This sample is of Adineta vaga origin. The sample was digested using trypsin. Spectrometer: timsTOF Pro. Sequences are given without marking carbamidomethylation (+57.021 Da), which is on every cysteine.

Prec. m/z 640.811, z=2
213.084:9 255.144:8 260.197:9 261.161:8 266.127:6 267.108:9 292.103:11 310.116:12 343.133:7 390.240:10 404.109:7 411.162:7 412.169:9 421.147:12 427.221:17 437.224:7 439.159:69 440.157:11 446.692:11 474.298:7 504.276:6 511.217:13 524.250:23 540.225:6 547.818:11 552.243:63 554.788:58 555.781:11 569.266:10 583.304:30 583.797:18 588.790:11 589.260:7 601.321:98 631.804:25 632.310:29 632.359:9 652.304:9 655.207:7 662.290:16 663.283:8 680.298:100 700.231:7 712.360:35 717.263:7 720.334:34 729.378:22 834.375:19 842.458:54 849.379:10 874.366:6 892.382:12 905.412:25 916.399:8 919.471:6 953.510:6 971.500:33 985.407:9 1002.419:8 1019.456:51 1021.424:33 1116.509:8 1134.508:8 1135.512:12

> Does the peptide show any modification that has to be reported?
Nope.

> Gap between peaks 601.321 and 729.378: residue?
Gap: 128.057 | Match: glutamine (Q) | Residue mass: 128.059

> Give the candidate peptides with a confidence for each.
1. DGHELQPDEIK, very strong, 99%

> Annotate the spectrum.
{"260.197": "y2", "267.108": "HE internal", "292.103": "b3-H2O", "310.116": "b3", "411.162": "a4", "421.147": "b4-H2O", "439.159": "b4", "446.692": "b8²⁺", "511.217": "b9²⁺", "524.250": "a5", "552.243": "b5", "554.788": "y9²⁺", "583.304": "y10²⁺", "601.321": "y5", "631.804": "p-H2O²⁺", "632.310": "p-H2O²⁺ M+1", "652.304": "a6", "662.290": "b6-H2O", "663.283": "b6-NH3", "680.298": "b6", "712.360": "y6-NH3", "729.378": "y6", "842.458": "y7", "874.366": "b8-H2O", "892.382": "b8", "971.500": "y8", "1021.424": "b9", "1116.509": "b10-H2O", "1134.508": "b10"}

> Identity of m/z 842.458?
m/z 842.458 represents y7, namely the last 7 residues (LQPDEIK), charge 1+.

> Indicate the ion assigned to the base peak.
At m/z 680.298 the ion is b6, which denotes the first 6 residues (DGHELQ), charge 1+.

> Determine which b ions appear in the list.
b3, b4, b5, b6, b8, b9 and b10.

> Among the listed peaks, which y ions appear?
y2, y5, y6, y7, y8, y9 and y10.